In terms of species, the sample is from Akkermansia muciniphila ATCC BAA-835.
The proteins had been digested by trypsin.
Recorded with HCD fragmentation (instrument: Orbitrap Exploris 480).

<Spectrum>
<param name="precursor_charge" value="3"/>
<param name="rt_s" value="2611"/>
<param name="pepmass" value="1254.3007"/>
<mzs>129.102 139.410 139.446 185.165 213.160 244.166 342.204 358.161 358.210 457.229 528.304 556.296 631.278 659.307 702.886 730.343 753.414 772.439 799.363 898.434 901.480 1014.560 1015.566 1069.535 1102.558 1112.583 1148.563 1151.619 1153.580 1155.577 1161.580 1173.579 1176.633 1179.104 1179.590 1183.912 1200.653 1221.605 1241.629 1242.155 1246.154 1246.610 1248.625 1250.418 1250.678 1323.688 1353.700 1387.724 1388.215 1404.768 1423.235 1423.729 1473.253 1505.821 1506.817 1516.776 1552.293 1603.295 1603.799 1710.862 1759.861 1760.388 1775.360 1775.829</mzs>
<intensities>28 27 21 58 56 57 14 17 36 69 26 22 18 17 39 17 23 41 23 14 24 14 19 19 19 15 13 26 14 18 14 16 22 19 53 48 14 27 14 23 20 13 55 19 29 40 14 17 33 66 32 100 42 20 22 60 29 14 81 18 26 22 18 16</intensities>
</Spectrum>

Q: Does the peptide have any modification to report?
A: Negative.

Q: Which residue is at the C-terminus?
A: Lysine, written K.

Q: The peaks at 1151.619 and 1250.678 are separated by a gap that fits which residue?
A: The interval measures 99.059 and matches valine (V), residue mass 99.068.

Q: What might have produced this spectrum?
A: {"VLEDVCASVAEYMKNQEFAKTPGVHLEGPFINPK": "firm, 99%"}

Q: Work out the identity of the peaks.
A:
129.102 y1-H2O
185.165 a2
213.160 b2
244.166 y2
342.204 b3
358.161 int. LED
358.210 y3
457.229 b4
528.304 a5
556.296 b5
659.307 b6
702.886 y13^2
730.343 b7
753.414 y14^2
772.439 y7
799.363 b8-H2O
898.434 b9-H2O
901.480 y8
1014.560 y9
1151.619 y10
1241.629 y22^2
1248.625 precursor-NH3^3
1250.678 y11
1387.724 y24^2
1388.215 y24^2 iso1
1404.768 y13
1423.235 y25^2
1423.729 y25^2 iso1
1505.821 y14
1506.817 y14 iso1
1603.295 y29^2

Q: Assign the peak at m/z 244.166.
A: The ion observed at m/z 244.166 is y2. It represents the last 2 residues (PK), charge 1+.